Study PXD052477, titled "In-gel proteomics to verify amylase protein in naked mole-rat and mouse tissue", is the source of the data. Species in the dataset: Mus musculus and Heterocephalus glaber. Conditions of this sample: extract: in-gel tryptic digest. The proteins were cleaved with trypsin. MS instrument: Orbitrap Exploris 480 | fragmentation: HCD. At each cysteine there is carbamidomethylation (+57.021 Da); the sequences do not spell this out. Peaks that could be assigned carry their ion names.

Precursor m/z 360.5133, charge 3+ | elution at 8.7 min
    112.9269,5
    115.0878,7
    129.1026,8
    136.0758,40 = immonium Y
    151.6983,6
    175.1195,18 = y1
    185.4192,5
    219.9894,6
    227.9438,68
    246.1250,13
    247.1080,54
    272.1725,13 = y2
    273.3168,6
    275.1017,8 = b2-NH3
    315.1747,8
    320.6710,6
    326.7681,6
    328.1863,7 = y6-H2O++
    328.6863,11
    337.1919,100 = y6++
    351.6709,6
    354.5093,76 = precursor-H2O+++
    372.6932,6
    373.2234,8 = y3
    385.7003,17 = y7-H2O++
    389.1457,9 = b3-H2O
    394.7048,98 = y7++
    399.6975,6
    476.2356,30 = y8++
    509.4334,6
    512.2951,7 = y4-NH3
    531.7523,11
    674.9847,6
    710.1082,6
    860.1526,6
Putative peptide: QYDGSRTPR, probability 0.99
Theoretical neutral mass: 1078.5156 Da
Precursor mass error: +2.3 ppm
Share of listed intensity explained: 63%
Backbone bonds with an ion: 6 of 8